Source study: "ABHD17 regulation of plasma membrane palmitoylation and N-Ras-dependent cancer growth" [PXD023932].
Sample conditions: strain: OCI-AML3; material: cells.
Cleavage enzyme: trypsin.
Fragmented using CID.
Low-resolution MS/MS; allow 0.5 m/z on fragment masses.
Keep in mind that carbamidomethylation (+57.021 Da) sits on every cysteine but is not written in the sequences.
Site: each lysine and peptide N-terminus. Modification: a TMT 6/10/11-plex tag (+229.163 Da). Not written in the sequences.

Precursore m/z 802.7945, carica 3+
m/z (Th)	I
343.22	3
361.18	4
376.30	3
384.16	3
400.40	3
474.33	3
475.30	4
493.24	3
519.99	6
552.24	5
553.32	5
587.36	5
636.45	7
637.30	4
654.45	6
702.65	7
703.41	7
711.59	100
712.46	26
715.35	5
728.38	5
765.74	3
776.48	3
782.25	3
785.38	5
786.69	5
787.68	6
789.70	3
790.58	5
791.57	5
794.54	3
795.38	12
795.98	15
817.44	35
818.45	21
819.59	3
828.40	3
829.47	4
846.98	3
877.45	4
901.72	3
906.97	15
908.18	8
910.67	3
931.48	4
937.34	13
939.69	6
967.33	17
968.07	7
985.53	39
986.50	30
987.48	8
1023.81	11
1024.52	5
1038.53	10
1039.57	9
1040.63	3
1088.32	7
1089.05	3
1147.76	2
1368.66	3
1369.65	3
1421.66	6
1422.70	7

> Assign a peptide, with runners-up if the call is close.
LPLTYPAPNGDPILQLLEGR [99%]

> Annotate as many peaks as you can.
  343.22 b(1)
  361.18 y(3)
  474.33 y(4)
  587.36 y(5)
  636.45 b(4)-18
  637.30 b(4)-18+i
  654.45 b(4)
  711.59 y(13)(2+)
  715.35 y(6)
  795.38 y(15)(2+)
  817.44 b(5)
  818.45 b(5)+i
  828.40 y(7)
  967.33 b(16)(2+)
  985.53 b(7)
  986.50 b(7)+i
  1038.53 y(9)
  1368.66 b(11)
  1369.65 b(11)+i
  1421.66 y(13)

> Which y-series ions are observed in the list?
y3, y4, y5, y6, y7, y9, y13 and y15.

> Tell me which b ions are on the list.
b1, b4, b5, b7, b11 and b16.